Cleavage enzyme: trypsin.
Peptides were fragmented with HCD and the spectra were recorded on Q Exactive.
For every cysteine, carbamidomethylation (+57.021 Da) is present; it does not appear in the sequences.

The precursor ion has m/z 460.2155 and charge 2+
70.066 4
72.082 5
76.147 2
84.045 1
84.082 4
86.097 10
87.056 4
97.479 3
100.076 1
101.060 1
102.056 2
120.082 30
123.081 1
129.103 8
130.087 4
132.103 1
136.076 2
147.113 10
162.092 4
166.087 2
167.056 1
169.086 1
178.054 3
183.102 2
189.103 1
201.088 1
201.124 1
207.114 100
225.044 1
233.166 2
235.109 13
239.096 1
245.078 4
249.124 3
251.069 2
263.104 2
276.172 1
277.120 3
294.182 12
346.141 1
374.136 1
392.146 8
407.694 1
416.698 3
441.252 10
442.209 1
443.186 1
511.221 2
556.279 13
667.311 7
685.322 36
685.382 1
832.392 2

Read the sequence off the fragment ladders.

The precursor at m/z 460.2155 with charge 2+ has a neutral mass of 918.416 Da.

y-ion ladder, read starting at the C-terminus, from H2O plus a proton (19.018):
y1 147.113: +128.095 = K
y2 294.182: +147.069 = F
y3 441.252: +147.070 = F
y4 556.279: +115.027 = D
y5 685.322: +129.043 = E
y6 832.392: +147.070 = F
Between the last y ion and the whole peptide (MH+): 87.03 = S

The match is the peptide SFEDFFK. Its calculated mass is 918.412 Da.

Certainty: secure
Marked peaks:
- 84.045: immonium E-H2O
- 84.082: immonium K-NH3
- 102.056: immonium E
- 120.082: immonium F
- 129.103: y1-H2O
- 130.087: y1-NH3
- 147.113: y1
- 207.114: a2
- 235.109: b2
- 245.078: int(ED)
- 249.124: int(FE-CO)
- 263.104: int(DF)
- 276.172: y2-H2O
- 277.120: int(FE)
- 294.182: y2
- 346.141: b3-H2O
- 374.136: int(FED-H2O)
- 392.146: int(FED)
- 407.694: y6-H2O^2
- 416.698: y6^2
- 441.252: y3
- 556.279: y4
- 667.311: y5-H2O
- 685.322: y5
- 832.392: y6